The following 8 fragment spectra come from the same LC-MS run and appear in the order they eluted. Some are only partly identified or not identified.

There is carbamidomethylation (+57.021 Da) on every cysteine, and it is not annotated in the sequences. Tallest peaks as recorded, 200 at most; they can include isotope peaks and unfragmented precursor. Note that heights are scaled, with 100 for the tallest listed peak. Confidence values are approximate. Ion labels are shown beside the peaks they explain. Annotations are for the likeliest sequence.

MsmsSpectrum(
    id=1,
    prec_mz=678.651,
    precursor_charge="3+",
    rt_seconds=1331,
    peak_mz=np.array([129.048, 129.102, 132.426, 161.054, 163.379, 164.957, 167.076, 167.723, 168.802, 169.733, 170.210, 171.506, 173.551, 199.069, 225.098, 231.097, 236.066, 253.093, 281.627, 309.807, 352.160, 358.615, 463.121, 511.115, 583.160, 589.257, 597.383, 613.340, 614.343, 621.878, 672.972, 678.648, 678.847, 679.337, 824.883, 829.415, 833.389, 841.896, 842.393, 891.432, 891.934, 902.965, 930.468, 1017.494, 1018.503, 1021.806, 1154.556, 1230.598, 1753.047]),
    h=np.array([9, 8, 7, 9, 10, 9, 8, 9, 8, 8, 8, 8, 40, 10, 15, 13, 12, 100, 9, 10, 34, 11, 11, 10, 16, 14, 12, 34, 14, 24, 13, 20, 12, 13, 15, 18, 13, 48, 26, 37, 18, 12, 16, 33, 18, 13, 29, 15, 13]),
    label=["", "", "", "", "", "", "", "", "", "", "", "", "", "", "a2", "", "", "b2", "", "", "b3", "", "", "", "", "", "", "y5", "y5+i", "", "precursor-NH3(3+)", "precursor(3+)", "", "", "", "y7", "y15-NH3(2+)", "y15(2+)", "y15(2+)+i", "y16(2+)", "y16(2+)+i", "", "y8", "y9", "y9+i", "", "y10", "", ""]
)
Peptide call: DHVGQNTQHSTTDSHISR[Methyl]
Certainty: 30%
Alternative assignments: DHVGQNTQHSTTD[Methyl]SHISR (confidence 5%); something else (confidence 65%)

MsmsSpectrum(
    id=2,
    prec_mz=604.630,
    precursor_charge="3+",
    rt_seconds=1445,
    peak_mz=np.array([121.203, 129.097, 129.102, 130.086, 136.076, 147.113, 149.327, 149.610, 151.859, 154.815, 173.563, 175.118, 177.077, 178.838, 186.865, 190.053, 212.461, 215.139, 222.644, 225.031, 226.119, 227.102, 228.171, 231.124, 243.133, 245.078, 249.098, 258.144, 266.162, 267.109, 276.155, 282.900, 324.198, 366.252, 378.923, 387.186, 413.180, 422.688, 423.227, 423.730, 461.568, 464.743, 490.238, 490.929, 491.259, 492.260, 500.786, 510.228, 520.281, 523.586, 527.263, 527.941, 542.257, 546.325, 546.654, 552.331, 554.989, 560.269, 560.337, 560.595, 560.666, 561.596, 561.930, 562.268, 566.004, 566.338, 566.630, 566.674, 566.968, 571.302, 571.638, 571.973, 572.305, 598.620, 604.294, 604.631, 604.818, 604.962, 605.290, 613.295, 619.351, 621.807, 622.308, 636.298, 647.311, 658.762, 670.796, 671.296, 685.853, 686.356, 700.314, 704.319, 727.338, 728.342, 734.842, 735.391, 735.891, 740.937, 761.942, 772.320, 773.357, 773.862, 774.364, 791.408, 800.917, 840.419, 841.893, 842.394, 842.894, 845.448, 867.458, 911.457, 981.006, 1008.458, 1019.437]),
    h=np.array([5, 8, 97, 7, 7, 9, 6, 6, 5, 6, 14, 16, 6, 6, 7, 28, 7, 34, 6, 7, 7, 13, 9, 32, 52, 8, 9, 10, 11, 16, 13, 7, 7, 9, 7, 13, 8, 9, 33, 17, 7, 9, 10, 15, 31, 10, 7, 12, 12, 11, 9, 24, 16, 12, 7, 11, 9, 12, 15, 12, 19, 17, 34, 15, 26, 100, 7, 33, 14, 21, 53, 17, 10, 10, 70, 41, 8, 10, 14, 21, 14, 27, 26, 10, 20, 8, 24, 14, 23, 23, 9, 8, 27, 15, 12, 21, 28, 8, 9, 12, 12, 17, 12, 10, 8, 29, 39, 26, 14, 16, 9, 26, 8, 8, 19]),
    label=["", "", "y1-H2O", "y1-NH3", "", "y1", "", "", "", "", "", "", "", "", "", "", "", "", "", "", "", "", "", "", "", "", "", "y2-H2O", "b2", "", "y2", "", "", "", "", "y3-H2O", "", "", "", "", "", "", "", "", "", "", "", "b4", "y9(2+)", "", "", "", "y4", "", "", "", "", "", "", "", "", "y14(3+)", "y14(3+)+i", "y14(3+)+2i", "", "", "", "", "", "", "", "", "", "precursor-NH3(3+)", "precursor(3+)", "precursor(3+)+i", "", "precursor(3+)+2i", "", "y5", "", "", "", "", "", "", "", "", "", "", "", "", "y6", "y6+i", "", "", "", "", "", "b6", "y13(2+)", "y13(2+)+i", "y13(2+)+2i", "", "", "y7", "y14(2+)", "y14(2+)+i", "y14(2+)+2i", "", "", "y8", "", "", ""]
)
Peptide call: KHEDFDKAINAHEEK picked at isotope +1
Certainty: 99%
Modified residues: none
Chemical formula: C78H119N23O27
Theoretical neutral mass: 1809.8646 Da

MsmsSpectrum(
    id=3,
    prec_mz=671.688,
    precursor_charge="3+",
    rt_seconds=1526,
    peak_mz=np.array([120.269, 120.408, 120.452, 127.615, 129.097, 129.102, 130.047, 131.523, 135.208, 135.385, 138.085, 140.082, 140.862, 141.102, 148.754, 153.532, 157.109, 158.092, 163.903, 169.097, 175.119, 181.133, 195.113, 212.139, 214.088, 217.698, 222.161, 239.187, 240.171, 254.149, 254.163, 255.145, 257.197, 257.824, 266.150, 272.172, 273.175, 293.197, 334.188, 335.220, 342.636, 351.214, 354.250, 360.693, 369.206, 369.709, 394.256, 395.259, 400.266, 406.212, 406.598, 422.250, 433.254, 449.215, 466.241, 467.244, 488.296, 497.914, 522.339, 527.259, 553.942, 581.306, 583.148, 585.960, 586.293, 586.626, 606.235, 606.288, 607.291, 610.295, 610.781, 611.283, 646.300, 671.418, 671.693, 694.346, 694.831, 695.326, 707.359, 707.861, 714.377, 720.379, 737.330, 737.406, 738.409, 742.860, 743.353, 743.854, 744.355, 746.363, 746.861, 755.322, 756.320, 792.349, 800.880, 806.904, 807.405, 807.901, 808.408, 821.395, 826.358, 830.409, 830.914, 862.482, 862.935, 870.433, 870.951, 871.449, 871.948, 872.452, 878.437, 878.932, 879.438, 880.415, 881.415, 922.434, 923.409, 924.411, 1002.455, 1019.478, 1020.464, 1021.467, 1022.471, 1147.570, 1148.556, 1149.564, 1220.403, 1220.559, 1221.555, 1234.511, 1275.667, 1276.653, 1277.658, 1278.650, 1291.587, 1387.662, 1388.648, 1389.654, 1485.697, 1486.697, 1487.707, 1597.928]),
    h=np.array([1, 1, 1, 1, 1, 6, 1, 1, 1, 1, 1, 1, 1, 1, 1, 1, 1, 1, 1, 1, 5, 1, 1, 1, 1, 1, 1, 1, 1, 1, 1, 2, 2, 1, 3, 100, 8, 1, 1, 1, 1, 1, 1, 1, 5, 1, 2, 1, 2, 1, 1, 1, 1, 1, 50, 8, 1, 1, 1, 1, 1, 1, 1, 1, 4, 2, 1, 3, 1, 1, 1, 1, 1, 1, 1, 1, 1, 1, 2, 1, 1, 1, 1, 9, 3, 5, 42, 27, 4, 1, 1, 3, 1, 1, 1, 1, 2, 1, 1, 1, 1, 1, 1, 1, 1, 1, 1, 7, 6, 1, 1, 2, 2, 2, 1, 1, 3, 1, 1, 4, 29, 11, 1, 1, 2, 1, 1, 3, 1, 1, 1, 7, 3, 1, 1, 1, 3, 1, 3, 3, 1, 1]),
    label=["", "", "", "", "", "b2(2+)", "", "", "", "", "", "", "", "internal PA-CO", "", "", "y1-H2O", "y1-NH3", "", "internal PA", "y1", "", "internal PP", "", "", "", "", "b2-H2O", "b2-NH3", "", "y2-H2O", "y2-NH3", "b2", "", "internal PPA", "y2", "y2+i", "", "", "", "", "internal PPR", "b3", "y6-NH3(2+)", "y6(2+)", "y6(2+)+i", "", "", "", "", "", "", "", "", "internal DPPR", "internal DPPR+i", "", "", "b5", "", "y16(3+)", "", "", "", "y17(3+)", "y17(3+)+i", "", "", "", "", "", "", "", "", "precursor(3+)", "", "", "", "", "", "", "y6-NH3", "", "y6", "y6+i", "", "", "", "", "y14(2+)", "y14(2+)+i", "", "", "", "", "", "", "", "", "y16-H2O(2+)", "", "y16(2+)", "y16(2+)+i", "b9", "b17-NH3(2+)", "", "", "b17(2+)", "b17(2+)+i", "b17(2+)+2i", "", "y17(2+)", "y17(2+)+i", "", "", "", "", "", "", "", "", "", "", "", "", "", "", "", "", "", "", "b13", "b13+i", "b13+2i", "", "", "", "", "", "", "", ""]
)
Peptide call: KKPPAPAGN[Deamidated]GELDPPRDPR
Certainty: 60%
Alternative assignments: something else (confidence 40%)

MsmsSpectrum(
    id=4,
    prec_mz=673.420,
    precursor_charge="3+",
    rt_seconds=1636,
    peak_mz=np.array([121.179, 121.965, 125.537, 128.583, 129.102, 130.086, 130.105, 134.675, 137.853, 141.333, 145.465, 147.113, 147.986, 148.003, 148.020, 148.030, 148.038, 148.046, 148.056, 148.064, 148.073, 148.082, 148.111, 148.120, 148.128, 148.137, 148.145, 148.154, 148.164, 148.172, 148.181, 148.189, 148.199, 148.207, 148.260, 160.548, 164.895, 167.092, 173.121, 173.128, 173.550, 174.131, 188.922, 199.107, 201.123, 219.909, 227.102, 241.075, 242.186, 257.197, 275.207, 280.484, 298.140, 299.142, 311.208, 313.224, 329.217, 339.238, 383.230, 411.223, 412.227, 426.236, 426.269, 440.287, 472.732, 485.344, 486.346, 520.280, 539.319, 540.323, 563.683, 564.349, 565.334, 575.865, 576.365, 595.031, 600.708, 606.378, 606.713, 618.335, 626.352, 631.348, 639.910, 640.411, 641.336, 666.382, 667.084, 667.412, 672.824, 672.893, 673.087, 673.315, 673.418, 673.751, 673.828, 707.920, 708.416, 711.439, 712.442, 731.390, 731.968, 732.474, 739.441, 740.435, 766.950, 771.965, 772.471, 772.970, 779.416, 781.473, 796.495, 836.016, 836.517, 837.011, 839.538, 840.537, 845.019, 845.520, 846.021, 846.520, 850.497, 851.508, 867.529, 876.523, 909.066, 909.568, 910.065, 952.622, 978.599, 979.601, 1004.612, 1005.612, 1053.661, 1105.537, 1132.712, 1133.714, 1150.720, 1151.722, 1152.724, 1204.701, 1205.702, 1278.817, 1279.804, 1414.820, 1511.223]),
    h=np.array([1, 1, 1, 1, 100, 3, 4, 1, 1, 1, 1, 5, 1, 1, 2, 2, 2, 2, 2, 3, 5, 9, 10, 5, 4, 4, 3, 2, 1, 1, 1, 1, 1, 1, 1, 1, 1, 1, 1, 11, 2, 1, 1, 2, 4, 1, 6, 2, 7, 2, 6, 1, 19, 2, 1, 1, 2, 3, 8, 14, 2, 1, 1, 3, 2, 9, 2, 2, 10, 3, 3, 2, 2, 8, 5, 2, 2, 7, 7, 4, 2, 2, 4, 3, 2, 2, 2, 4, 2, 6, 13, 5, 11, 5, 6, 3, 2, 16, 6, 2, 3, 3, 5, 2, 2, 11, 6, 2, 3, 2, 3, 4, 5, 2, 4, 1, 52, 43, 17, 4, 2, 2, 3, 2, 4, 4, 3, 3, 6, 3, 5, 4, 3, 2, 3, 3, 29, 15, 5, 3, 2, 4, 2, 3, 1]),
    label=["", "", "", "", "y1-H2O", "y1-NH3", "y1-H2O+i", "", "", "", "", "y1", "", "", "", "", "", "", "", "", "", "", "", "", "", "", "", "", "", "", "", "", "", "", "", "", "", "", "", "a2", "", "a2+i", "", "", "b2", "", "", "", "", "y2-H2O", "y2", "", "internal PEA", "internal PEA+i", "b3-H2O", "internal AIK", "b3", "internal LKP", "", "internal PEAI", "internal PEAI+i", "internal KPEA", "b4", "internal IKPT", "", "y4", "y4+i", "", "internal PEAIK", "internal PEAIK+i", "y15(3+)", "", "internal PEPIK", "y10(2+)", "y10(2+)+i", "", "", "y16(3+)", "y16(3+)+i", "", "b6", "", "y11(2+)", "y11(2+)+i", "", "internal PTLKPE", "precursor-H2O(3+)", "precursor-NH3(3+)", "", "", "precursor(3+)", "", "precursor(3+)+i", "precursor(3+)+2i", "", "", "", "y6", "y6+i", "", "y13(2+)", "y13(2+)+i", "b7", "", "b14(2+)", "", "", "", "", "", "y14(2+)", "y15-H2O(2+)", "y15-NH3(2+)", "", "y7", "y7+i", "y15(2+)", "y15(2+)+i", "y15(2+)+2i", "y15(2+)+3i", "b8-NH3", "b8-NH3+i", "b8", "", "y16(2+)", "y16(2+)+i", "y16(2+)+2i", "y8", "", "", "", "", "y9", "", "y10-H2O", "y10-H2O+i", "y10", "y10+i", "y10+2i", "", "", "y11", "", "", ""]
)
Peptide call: SLKPEAIKPTLKPEPIKK picked at isotope +1
Certainty: 99%
Modified residues: none
Chemical formula: C94H165N23O25
Theoretical neutral mass: 2016.2347 Da

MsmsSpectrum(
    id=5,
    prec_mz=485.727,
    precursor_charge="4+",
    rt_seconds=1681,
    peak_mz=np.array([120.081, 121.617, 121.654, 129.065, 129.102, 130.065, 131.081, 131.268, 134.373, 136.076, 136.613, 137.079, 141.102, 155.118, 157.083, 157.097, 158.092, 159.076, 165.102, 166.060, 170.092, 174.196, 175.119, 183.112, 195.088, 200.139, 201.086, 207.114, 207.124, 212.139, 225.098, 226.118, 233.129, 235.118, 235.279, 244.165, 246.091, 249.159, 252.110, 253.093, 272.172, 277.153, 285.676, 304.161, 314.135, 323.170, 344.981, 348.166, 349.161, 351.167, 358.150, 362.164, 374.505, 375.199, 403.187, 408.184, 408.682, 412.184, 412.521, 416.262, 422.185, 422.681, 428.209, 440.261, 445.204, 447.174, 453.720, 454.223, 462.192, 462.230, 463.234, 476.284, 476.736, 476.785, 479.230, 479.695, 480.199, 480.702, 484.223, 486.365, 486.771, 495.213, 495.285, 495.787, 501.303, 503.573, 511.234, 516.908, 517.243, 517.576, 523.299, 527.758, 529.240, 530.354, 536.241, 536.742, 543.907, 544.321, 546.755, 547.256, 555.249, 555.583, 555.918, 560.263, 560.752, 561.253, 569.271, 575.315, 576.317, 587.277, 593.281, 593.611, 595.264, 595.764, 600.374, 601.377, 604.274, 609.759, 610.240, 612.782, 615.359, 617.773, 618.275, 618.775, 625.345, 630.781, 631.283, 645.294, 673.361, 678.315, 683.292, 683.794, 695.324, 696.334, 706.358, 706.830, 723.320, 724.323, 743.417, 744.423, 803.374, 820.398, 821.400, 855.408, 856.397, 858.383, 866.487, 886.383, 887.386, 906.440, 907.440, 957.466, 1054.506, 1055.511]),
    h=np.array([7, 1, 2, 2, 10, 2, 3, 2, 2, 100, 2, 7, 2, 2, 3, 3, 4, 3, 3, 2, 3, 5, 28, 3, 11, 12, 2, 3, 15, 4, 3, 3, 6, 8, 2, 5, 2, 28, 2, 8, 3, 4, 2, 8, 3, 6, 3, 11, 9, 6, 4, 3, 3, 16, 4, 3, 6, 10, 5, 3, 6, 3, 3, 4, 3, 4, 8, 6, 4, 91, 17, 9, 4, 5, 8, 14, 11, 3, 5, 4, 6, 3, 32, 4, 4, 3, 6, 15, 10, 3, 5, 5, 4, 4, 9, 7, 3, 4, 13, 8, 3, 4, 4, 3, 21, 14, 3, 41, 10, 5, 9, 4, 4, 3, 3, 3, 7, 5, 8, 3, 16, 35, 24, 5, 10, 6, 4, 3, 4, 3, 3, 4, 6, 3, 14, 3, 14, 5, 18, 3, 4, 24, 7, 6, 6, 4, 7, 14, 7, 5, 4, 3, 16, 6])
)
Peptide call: not identified

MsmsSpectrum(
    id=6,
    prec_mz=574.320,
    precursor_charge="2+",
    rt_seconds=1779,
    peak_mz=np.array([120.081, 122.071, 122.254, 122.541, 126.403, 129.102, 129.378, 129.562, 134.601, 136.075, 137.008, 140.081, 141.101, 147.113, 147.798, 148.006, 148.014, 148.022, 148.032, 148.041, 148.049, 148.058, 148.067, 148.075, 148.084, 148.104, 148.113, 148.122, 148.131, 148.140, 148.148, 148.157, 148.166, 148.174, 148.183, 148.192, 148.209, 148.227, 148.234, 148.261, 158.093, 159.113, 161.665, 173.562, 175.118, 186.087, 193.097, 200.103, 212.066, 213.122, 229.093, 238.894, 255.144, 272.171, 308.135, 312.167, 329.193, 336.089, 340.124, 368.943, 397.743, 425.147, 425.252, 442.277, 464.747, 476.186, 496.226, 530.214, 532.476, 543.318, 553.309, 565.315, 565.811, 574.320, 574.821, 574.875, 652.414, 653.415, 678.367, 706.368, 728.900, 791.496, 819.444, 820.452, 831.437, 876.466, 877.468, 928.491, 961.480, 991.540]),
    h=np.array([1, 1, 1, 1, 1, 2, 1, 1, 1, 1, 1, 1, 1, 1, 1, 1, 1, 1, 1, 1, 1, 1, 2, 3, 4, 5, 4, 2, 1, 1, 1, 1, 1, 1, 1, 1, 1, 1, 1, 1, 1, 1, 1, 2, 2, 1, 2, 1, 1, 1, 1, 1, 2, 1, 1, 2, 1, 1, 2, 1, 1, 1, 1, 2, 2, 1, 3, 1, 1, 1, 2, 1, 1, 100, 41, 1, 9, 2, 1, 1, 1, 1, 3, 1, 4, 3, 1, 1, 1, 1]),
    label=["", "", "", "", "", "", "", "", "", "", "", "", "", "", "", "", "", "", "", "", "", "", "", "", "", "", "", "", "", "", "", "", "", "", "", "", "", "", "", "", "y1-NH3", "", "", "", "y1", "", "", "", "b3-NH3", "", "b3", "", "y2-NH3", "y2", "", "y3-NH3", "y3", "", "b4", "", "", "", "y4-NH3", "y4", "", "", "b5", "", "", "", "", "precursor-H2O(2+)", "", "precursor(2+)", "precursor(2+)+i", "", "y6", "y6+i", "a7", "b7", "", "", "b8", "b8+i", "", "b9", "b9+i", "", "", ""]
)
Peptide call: GNGQ[Ammonia-loss]RPLLGPR
Certainty: 40%
Alternative assignments: GN[Ammonia-loss]GQRPLLGPR (confidence 30%); something else (confidence 30%)

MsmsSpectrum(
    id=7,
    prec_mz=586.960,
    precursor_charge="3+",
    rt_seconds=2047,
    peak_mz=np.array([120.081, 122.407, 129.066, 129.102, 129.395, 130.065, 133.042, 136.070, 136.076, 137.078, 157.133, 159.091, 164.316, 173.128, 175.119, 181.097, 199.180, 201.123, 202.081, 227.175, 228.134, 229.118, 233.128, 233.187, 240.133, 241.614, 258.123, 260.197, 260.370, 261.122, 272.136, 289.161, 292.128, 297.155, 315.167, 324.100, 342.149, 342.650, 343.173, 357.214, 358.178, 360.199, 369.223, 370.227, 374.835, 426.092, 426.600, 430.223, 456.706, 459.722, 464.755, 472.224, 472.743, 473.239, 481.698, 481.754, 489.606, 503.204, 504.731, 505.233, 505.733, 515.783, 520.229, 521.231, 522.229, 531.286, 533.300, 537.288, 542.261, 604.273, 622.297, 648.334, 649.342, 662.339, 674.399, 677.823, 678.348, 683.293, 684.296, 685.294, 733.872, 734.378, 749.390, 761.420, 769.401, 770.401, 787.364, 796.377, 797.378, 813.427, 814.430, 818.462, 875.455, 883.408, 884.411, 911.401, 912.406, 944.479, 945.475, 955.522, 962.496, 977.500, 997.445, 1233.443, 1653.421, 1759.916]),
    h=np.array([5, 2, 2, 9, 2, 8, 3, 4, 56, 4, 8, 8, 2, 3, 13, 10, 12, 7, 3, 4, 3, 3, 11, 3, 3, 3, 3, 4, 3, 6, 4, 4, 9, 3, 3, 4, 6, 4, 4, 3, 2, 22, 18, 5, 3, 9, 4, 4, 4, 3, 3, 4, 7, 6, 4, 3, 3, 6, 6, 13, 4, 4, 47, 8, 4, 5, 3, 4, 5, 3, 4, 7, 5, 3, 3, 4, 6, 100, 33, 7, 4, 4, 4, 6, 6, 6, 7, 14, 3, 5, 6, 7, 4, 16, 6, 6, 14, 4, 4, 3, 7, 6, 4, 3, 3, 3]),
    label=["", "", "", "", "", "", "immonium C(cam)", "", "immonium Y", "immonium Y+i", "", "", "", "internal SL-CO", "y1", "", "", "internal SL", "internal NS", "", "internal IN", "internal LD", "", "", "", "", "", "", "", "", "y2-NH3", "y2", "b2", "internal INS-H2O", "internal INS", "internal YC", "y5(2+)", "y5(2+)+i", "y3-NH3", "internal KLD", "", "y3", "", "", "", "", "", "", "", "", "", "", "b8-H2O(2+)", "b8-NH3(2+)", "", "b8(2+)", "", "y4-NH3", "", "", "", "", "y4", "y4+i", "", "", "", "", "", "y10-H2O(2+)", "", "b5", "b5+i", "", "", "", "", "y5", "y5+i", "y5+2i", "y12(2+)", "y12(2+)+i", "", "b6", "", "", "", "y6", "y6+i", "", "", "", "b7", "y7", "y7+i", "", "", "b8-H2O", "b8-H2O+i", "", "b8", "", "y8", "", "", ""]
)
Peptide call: YQKLDINSLYCANR picked at isotope +1
Certainty: 99%
Modified residues: only the fixed ones
Chemical formula: C76H120N22O24S
Theoretical neutral mass: 1756.8567 Da

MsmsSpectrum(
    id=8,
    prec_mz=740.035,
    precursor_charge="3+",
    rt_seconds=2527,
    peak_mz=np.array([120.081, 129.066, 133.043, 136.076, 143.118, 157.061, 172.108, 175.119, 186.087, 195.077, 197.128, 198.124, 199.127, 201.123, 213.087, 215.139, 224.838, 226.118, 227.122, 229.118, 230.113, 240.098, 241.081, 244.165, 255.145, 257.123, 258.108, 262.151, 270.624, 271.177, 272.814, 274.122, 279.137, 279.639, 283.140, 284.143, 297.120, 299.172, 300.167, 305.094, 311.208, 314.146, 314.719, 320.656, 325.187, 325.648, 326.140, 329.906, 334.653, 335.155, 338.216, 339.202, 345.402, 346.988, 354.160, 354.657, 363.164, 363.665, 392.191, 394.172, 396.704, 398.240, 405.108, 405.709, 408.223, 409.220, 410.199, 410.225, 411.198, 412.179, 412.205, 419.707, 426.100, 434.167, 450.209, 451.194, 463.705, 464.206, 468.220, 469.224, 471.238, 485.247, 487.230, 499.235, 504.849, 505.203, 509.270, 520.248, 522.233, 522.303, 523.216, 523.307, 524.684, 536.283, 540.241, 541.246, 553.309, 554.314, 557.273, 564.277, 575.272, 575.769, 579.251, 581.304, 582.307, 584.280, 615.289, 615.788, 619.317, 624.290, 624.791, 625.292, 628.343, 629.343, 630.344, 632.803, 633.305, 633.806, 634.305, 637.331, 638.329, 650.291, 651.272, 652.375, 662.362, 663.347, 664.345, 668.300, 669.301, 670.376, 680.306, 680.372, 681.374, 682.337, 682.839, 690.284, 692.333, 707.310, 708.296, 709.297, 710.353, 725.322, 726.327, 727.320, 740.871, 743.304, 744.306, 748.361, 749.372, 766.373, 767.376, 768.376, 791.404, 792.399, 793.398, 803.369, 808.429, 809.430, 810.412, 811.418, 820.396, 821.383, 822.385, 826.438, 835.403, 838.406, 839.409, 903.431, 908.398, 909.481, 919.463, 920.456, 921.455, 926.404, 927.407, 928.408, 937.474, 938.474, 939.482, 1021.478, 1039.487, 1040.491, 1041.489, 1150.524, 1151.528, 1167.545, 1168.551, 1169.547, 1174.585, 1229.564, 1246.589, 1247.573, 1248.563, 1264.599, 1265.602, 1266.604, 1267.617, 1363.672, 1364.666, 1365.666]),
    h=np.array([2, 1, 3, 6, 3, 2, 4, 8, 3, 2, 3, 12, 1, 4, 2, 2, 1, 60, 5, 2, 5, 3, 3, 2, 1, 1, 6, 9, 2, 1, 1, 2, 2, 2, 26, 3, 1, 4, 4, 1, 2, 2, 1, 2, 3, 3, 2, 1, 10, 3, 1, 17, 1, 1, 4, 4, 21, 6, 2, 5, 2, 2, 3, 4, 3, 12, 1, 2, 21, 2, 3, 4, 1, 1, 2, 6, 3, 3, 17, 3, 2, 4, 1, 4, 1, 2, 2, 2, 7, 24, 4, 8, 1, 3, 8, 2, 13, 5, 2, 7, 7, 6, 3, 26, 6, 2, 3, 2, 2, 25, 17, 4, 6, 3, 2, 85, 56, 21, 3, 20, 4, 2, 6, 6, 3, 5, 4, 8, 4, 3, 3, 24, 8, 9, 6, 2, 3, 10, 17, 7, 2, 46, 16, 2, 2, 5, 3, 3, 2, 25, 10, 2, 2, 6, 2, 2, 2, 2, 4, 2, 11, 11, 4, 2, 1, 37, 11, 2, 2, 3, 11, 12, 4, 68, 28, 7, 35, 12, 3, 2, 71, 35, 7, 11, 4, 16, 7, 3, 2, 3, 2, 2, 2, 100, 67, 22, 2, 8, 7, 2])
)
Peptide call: none found

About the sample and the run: Proteolysis was carried out with trypsin. The measurements were made on Orbitrap Fusion.